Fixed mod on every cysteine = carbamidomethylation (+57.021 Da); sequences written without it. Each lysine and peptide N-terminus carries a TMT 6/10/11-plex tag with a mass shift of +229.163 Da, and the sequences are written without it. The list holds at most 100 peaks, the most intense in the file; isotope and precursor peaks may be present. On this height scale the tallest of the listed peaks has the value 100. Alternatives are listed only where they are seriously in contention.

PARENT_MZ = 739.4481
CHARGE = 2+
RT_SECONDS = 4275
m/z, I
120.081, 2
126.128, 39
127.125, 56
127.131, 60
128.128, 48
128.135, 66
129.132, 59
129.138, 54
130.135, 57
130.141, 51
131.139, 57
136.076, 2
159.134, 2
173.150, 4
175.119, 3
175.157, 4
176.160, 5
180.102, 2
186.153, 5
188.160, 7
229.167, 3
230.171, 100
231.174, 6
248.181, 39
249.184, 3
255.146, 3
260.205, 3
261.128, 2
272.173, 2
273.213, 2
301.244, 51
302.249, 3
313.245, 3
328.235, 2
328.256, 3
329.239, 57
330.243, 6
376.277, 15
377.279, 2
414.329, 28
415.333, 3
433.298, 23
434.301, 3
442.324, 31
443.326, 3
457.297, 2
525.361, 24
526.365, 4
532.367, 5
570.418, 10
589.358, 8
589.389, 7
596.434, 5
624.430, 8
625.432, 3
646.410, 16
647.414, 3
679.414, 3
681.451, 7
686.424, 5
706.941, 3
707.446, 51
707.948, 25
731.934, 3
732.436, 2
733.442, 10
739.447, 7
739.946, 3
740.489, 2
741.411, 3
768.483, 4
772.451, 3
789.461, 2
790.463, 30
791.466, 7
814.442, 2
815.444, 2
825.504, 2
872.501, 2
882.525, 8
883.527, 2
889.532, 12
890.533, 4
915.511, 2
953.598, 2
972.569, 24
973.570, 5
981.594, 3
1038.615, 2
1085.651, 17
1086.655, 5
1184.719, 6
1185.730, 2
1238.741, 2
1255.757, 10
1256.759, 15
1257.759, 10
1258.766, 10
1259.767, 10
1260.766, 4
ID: VIM[Oxidation]VGSGGVGK
Confidence: very high
Elemental formula: C59[13C]8H118N14[15N]2O18S
Monoisotopic mass: 1476.8740 Da
Error: +5.2 ppm
Cleavages seen: 10 of 10
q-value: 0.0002
Observed mass: 1476.882 Da
Assigned peaks:
reporter ion	126.128
reporter ion	127.125
reporter ion	127.131
reporter ion	128.128
reporter ion	128.135
reporter ion	129.132
reporter ion	129.138
reporter ion	130.135
reporter ion	130.141
reporter ion	131.139
tag ion	230.171
tag ion isotope	231.174
a1	301.244
a1 isotope	302.249
b1	329.239
b1 isotope	330.243
y1	376.277
y1 isotope	377.279
a2	414.329
a2 isotope	415.333
y2	433.298
y2 isotope	434.301
b2	442.324
b2 isotope	443.326
b3-CH4SO	525.361
b3-CH4SO isotope	526.365
y3	532.367
b3	589.358
y4	589.389
b4-CH4SO	624.430
b4-CH4SO isotope	625.432
y5	646.410
y5 isotope	647.414
b5-CH4SO	681.451
parent-CH4SO^2	707.446
parent-CH4SO^2 isotope	707.948
y6	733.442
parent^2	739.447
parent^2 isotope	739.946
b6-CH4SO	768.483
y7-H2O	772.451
y7	790.463
y7 isotope	791.466
b7-CH4SO	825.504
y8-NH3	872.501
b8-CH4SO	882.525
b8-CH4SO isotope	883.527
y8	889.532
y8 isotope	890.533
y9-CH4SO	972.569
y9-CH4SO isotope	973.570
b9-CH4SO	981.594
b10-CH4SO	1038.615
y10-CH4SO	1085.651
y10-CH4SO isotope	1086.655

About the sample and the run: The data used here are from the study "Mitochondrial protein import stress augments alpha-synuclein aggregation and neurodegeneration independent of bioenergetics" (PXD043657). organism=Mus musculus. Mouse model of Parkinson disease expressing A53T alpha-synuclein was compared with the same model carrying a mild mitochondrial protein import clogger (Ant1 mutant). Detergent-insoluble fractions of spinal cord were analysed by TMT proteomics to find co-aggregating mitochondrial proteins. Recorded for this sample: material: spinal cord, Triton X-100 insoluble fraction; extract: 0.5% Triton X-100 insoluble fraction. The digesting enzyme was trypsin. Analysis was carried out on Orbitrap Fusion Lumos.